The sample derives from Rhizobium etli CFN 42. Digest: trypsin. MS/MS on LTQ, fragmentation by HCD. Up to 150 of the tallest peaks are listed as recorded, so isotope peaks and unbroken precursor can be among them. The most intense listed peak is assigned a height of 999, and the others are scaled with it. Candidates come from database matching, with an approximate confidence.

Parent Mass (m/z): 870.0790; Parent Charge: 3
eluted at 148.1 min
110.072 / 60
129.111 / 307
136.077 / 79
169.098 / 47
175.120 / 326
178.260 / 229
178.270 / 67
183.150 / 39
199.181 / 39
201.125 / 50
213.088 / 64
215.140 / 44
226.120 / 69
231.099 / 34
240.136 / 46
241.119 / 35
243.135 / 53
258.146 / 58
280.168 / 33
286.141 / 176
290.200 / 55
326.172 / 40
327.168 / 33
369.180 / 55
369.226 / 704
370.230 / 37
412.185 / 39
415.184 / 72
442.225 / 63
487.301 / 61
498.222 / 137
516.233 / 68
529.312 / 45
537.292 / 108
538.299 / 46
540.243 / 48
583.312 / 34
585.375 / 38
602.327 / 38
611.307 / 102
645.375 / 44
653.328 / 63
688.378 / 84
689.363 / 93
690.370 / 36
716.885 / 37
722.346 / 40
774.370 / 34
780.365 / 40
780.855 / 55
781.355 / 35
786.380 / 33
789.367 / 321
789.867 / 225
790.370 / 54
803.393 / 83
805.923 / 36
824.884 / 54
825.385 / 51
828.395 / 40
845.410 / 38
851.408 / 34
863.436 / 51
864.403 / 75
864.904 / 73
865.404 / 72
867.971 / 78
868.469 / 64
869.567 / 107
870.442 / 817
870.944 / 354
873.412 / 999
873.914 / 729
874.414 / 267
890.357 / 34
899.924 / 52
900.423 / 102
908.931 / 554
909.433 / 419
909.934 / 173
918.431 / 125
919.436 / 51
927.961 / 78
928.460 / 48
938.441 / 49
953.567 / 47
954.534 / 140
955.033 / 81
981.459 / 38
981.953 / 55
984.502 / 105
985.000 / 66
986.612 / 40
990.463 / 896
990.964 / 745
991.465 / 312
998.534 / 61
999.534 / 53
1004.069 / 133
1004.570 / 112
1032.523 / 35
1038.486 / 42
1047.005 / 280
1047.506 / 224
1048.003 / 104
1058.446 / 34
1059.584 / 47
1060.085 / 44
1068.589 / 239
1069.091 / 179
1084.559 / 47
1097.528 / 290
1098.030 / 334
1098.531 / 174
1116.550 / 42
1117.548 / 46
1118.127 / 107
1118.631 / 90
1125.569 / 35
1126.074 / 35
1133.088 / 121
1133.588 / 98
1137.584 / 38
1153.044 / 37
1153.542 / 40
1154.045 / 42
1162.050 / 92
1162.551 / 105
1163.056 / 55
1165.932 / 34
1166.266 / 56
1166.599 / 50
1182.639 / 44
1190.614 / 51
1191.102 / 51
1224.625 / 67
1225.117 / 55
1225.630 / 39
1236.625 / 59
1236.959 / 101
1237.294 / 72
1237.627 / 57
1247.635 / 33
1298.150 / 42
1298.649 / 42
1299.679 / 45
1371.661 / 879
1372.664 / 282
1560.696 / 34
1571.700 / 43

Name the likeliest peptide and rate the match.
DGLETLYAPAPQTAFDDDEIRDR
Est. probability: 99%

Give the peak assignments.
175.120 y1, 280.168 y4²⁺, 688.378 y5, 918.431 y7, 789.367 y13²⁺, 824.884 y14²⁺, 873.412 y15²⁺, 908.931 y16²⁺, 990.463 y17²⁺, 1047.005 y18²⁺, 1097.528 y19²⁺, 1162.050 y20²⁺, 286.141 b3, 415.184 b4, 516.233 b5, 786.380 y6-NH3, 900.423 y7-H2O, 1560.696 y13-NH3, 780.365 y13-H2O²⁺, 780.855 y13-NH3²⁺, 899.924 y16-H2O²⁺, 981.459 y17-H2O²⁺, 981.953 y17-NH3²⁺, 1038.486 y18-NH3²⁺, 1153.044 y20-H2O²⁺, 498.222 b5-H2O, 611.307 b6-H2O, 774.370 b7-H2O, 845.410 b8-H2O, 258.146 a3, 864.403 precursor-NH3³⁺, 169.098 AP internal, 213.088 ET-H2O internal, 215.140 TL internal, 226.120 PQ internal, 231.099 ET internal, 240.136 APA internal, 243.135 LE internal, 327.168 PQT internal, 136.077 imm(Y), 781.355 y13-NH3²⁺ isotope, 789.867 y13²⁺ isotope, 790.370 y13²⁺ 2nd isotope, 825.385 y14²⁺ isotope, 873.914 y15²⁺ isotope, 874.414 y15²⁺ 2nd isotope, 909.433 y16²⁺ isotope, 909.934 y16²⁺ 2nd isotope, 919.436 y7 isotope, 990.964 y17²⁺ isotope, 991.465 y17²⁺ 2nd isotope, 1047.506 y18²⁺ isotope, 1048.003 y18²⁺ 2nd isotope, 1098.030 y19²⁺ isotope, 1098.531 y19²⁺ 2nd isotope, 1153.542 y20-H2O²⁺ isotope, 1154.045 y20-H2O²⁺ 2nd isotope, 1162.551 y20²⁺ isotope, 1163.056 y20²⁺ 2nd isotope

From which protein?
Hypothetical conserved protein (RHE_CH01255, Q2KAS6), residues 44 to 66.